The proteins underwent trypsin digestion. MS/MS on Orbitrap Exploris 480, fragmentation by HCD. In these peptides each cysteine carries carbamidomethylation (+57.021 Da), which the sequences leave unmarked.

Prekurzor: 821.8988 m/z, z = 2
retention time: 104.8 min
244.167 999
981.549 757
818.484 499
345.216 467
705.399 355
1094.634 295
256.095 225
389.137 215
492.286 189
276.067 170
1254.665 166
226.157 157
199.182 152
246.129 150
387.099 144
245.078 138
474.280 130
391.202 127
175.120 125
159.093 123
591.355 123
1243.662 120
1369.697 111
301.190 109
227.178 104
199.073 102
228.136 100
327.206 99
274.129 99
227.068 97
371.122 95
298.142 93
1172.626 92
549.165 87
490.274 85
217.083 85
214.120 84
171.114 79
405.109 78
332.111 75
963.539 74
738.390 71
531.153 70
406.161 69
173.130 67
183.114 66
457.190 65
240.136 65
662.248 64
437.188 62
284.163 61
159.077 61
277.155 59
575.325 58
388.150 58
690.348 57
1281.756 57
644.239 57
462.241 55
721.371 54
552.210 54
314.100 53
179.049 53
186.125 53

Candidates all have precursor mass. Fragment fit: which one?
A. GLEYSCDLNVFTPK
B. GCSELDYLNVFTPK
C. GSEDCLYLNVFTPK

GSEDCLYLNVFTPK, choice C. Ion types: b and y; matched: 7 for A, 8 for B and 13 for C.

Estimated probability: 0.99
Assignments:
186.125 → int. NV-CO
199.073 → int. SE-H2O
214.120 → int. NV
217.083 → int. SE
226.157 → y2-H2O
227.068 → int. ED-H2O
228.136 → int. LN
244.167 → y2
245.078 → int. ED
256.095 → b3-H2O
276.067 → int. DC
277.155 → int. LY
314.100 → int. SED-H2O
327.206 → y3-H2O
332.111 → int. SED
345.216 → y3
371.122 → b4-H2O
387.099 → int. EDC-H2O
389.137 → b4
391.202 → int. YLN
405.109 → int. EDC
437.188 → int. CLY
462.241 → int. NVFT
474.280 → y4-H2O
490.274 → int. YLNV
492.286 → y4
531.153 → b5-H2O
549.165 → b5
591.355 → y5
644.239 → b6-H2O
662.248 → b6
705.399 → y6
818.484 → y7
963.539 → y8-H2O
981.549 → y8
1094.634 → y9
1254.665 → y10
1369.697 → y11